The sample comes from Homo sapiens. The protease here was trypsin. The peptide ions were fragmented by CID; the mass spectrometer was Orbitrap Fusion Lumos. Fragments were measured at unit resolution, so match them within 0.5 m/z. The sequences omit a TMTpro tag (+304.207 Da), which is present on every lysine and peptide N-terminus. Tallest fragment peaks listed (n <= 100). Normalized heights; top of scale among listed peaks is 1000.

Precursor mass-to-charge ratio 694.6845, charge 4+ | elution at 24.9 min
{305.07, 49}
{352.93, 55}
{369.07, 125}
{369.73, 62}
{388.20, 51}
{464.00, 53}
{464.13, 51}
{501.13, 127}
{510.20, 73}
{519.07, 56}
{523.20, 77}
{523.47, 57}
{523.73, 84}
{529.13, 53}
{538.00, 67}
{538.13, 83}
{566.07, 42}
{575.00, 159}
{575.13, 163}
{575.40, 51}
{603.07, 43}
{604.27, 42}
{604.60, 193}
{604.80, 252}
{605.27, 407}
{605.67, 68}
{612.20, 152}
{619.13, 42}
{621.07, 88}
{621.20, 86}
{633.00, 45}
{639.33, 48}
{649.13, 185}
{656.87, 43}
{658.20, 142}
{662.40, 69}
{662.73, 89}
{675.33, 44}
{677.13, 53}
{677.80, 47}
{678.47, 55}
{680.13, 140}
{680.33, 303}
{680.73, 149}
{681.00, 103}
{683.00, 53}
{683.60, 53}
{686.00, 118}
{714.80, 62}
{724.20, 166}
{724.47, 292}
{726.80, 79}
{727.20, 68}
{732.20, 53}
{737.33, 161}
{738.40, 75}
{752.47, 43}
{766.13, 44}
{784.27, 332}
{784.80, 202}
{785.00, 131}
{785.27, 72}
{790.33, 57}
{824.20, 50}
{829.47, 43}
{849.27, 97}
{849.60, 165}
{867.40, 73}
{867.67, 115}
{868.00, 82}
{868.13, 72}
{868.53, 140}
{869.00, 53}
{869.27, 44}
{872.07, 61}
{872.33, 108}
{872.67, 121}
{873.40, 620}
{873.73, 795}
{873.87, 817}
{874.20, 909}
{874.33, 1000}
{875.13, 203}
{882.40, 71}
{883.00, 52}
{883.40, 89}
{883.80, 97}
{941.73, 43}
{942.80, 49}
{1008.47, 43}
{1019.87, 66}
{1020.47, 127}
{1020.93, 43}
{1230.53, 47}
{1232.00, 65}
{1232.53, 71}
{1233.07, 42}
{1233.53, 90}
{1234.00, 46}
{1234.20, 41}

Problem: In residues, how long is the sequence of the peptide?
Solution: A total of 12 residues.

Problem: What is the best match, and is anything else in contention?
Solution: KPGKEDGNKPGK, fairly high, 90%

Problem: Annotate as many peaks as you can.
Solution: 604.80 y6^2, 662.73 y7^2 or b4^2, 680.33 y11^3, 737.33 b1, 738.40 b1 13C, 784.27 b6^2, 1020.47 y11^2